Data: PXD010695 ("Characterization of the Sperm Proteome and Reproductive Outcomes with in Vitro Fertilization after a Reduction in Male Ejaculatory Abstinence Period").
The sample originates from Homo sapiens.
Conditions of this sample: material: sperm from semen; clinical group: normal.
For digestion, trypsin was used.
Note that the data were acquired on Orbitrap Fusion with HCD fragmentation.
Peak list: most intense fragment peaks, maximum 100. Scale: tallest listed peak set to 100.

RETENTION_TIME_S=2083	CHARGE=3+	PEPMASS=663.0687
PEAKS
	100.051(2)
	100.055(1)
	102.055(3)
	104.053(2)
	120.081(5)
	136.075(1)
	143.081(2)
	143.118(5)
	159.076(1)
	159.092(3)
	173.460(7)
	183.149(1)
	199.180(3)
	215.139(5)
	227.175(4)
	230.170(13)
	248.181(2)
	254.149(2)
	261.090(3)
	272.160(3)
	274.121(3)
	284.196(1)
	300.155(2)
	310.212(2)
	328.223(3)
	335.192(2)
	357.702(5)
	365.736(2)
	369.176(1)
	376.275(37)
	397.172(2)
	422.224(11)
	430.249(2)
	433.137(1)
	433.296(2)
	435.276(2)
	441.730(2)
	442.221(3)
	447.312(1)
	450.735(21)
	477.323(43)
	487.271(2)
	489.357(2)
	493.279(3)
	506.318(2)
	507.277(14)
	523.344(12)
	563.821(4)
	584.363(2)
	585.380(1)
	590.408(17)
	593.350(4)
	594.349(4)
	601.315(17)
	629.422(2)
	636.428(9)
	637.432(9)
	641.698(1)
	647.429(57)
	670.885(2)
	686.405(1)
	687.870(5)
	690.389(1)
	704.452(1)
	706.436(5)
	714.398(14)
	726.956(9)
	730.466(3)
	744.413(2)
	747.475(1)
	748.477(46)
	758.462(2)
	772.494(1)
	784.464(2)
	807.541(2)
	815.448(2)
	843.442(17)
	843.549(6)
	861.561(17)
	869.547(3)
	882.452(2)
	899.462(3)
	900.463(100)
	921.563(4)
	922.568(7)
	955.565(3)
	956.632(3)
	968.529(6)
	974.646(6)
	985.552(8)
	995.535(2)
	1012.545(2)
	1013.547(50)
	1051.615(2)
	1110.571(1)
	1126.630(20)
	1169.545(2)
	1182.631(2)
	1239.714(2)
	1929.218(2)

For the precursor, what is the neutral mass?
1986.184 Da, calculated as (m/z − 1.00728) × 3.

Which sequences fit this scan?
[+229.1629]-EAGNLEGILLTGLTK[+229.1629]
Assignment confidence: 99%

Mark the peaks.
102.055: imm E
159.076: internal TG
199.180: internal IL-CO
215.139: internal LT
227.175: internal IL
230.170: intact tag
254.149: internal LTG-H2O
272.160: internal LTG
284.196: internal GIL
300.155: internal LEG
310.212: internal LLT-H2O
328.223: internal LLT
365.736: y5-H2O 2+
376.275: y1
430.249: b2
477.323: y2
487.271: b3
590.408: y3
601.315: b4
629.422: y4-H2O
647.429: y4
686.405: a5
714.398: b5
730.466: y5-H2O
748.477: y5
815.448: a6
843.442: b6
843.549: y6-H2O
861.561: y6
882.452: b7-H2O
900.463: b7
956.632: y7-H2O
974.646: y7
985.552: a8
995.535: b8-H2O
1013.547: b8
1126.630: b9
1239.714: b10

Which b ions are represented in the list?
b2, b3, b4, b5, b6, b7, b8, b9 and b10.

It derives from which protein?
GATOR2 complex protein MIOS (MIOS, Q9NXC5), residues 642 to 656.

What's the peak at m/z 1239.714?
That peak, m/z 1239.714, is b10: the first 10 residues (EAGNLEGILL), charge 1+.